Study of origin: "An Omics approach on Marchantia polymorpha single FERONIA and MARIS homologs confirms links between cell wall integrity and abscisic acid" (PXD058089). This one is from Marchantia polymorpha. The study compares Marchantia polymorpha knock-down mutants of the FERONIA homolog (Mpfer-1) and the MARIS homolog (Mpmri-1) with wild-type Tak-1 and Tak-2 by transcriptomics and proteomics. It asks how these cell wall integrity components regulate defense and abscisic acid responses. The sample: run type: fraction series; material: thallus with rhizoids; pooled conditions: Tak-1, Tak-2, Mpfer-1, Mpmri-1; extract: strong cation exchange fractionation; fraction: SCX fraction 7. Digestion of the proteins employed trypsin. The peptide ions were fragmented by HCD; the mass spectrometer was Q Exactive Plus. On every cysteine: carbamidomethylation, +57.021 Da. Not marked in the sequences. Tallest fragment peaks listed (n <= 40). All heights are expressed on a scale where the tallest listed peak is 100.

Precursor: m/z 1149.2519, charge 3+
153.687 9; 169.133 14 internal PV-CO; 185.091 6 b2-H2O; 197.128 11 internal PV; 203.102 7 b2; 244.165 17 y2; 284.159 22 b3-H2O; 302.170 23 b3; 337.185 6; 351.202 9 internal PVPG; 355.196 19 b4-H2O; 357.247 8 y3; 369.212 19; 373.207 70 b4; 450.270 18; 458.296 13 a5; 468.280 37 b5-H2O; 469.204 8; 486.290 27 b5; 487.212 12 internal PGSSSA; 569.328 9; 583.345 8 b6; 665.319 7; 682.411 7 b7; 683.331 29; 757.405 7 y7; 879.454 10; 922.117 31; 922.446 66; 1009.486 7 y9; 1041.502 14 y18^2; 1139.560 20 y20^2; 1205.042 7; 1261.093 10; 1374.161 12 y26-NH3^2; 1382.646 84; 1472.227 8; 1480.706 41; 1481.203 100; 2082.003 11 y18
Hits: {"TTVALPVPGSSSAPVPLEEVQETFHDAAEELPK": "probable, 90%"}
Molecular formula: C153H241N37O53
Error: +1.1 ppm
Share of listed intensity explained: 45%
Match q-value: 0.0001
Measured neutral mass: 3444.734 Da
Residues the ladder does not order: P8-A13, P14-V15, P16-F24, H25-D26, A27-E30, P32-K33